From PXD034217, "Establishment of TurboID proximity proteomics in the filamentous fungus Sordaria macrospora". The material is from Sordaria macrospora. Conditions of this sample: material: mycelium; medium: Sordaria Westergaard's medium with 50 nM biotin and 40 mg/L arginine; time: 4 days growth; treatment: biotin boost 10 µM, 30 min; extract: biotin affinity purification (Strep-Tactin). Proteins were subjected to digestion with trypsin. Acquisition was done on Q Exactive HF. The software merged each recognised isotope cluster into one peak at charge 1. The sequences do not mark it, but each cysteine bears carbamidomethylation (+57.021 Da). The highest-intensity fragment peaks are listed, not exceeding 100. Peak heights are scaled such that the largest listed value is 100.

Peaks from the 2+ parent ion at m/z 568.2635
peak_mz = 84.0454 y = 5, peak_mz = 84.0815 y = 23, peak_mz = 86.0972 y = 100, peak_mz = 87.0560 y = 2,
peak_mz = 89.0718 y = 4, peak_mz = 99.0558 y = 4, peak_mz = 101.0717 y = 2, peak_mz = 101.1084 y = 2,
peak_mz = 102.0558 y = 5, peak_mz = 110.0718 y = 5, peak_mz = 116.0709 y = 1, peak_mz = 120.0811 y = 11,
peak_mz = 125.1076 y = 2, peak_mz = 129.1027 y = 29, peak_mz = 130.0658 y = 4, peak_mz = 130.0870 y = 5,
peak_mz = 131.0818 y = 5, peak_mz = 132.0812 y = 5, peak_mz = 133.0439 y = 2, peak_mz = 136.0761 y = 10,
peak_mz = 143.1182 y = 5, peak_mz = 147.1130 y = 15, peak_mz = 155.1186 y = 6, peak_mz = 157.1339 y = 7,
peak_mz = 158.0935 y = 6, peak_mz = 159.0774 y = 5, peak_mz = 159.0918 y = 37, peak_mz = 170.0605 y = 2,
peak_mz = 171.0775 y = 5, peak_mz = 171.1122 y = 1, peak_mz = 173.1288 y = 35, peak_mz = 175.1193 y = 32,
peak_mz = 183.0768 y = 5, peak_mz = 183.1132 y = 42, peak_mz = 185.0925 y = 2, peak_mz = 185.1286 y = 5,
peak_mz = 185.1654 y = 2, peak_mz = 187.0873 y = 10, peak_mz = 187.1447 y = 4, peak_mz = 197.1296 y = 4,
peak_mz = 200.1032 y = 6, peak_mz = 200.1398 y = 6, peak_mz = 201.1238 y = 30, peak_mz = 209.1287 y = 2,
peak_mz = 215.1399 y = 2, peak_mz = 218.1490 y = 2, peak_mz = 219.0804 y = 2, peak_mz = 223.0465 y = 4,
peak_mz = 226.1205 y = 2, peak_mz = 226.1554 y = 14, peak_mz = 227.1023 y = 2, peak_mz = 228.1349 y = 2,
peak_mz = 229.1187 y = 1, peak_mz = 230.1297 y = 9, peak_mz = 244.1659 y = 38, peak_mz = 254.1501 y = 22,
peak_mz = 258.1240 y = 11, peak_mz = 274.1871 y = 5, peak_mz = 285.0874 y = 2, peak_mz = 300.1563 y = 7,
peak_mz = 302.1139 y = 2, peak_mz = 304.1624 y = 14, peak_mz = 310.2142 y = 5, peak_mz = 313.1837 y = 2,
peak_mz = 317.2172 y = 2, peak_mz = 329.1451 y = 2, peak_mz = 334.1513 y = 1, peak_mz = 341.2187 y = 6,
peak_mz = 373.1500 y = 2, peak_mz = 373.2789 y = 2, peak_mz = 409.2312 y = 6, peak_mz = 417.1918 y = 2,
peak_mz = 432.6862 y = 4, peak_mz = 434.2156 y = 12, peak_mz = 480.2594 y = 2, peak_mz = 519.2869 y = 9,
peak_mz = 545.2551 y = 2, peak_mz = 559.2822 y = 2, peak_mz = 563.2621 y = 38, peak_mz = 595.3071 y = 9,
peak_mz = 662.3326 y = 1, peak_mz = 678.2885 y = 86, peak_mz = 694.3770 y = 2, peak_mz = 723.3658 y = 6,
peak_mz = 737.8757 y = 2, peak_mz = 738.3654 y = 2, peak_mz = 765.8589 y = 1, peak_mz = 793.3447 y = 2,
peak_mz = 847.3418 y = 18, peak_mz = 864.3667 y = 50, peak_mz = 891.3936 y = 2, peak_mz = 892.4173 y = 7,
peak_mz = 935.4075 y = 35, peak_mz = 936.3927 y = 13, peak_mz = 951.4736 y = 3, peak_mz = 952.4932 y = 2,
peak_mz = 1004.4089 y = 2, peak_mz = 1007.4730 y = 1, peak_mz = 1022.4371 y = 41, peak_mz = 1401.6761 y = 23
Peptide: LSAWDECVR
Posterior probability: 99%
PTMs: only the fixed ones
Monoisotopic mass: 1134.5128 Da
Mass error: -0.3 ppm
Matched intensity: 65%
Bond coverage: 8 of 8
Protein: peptidylprolyl isomerase (SMACR_06278, A0A8S9A301)
Residues: 287-295
Protein's organism: Sordaria macrospora
Precursor neutral mass: 1134.512 Da
Explained peaks: 84.0454 (imm. E-H2O), 86.0972 (imm. L/I), 102.0558 (imm. E), 131.0818 (internal-SA-CO), 133.0439 (imm. C(cam)), 158.0935 (y1-NH3), 159.0774 (internal-SA), 159.0918 (imm. W), 173.1288 (a2), 175.1193 (y1), 183.1132 (b2-H2O), 201.1238 (b2), 230.1297 (internal-AW-CO), 244.1659 (a3), 254.1501 (b3-H2O), 258.1240 (internal-AW), 274.1871 (y2), 302.1139 (internal-WD), 373.1500 (internal-AWD), 417.1918 (y3-NH3), 432.6862 (y6++), 434.2156 (y3), 545.2551 (y4-H2O), 563.2621 (y4), 678.2885 (y5), 847.3418 (y6-NH3), 864.3667 (y6), 935.4075 (y7), 1022.4371 (y8)